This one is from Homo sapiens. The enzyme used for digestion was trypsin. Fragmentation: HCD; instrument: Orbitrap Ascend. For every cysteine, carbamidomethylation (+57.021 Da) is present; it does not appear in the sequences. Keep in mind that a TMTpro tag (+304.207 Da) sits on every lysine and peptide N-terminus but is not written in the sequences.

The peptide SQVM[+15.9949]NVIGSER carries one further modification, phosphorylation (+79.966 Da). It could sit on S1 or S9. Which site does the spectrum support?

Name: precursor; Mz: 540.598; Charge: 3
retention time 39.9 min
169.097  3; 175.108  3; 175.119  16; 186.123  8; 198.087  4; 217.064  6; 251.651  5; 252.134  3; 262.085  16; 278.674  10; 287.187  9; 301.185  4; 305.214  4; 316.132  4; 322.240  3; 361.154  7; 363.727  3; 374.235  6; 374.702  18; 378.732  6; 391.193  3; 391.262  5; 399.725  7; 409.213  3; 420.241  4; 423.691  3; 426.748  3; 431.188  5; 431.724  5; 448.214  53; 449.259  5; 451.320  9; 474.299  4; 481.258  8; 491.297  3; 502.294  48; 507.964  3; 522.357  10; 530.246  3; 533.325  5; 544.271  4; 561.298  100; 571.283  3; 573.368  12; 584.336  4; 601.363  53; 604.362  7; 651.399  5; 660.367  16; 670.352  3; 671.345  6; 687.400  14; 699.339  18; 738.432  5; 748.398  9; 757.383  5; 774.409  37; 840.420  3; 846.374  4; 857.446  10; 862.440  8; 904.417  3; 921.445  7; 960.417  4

The ion evidence from y4 at 448.214, y5 at 561.298 and y7 at 774.409 matches a modified S1 and not a modification on S9. Localized to S1: S[+79.9663]QVM[+15.9949]NVIGSER.

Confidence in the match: confident
Explained peaks:
ion	m/z
y1	175.119
y3	391.193
y4	448.214
y5	561.298
y6	660.367
y7	774.409
y8	921.445
b3	699.339
b4	846.374
b5	960.417
y4-NH3	431.188
y5-NH3	544.271
y7-NH3	757.383
y8-CH4SO	857.446
y8-NH3	904.417
b2-H3PO4	502.294
b3-H3PO4	601.363
b4-H3PO4	748.398
b5-H3PO4	862.440
a3	671.345
internal-M[+15.9949]N	262.085
internal-VM[+15.9949]N	361.154
intact tag	305.214